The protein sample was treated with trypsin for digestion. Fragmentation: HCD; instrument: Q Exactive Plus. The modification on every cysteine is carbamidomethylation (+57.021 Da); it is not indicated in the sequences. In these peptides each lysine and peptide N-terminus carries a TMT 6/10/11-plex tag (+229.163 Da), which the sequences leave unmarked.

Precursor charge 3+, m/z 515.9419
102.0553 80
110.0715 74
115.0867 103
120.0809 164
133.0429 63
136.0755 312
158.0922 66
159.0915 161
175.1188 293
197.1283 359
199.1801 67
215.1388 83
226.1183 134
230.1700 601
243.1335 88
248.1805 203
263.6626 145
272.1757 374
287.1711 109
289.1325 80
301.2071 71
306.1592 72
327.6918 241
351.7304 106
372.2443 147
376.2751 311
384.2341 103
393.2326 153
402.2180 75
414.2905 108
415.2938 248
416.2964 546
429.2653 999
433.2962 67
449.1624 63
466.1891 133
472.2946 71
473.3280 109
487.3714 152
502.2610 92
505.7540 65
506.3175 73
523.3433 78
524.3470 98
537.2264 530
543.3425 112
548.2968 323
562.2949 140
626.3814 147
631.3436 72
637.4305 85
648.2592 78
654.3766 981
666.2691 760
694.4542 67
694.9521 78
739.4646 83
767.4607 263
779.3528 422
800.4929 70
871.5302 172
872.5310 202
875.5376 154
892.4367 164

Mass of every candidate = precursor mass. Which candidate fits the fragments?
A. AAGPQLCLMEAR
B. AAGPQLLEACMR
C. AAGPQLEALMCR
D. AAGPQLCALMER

Answer B: AAGPQLLEACMR. The counts of b and y ions that match are 8 for A, 12 for B, 9 for C and 9 for D.

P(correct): 99%
Explained peaks: {"175.1188": "y1", "306.1592": "y2", "466.1891": "y3", "537.2264": "y4", "666.2691": "y5", "779.3528": "y6", "892.4367": "y7", "301.2071": "b1", "372.2443": "b2", "429.2653": "b3", "654.3766": "b5", "767.4607": "b6", "158.0922": "y1-NH3", "289.1325": "y2-NH3", "449.1624": "y3-NH3", "648.2592": "y5-H2O", "626.3814": "a5", "739.4646": "a6", "215.1388": "int(LE-CO)", "226.1183": "int(PQ)", "243.1335": "int(LE)", "102.0553": "imm(E)", "133.0429": "imm(C(cam))", "230.1700": "tag ion"}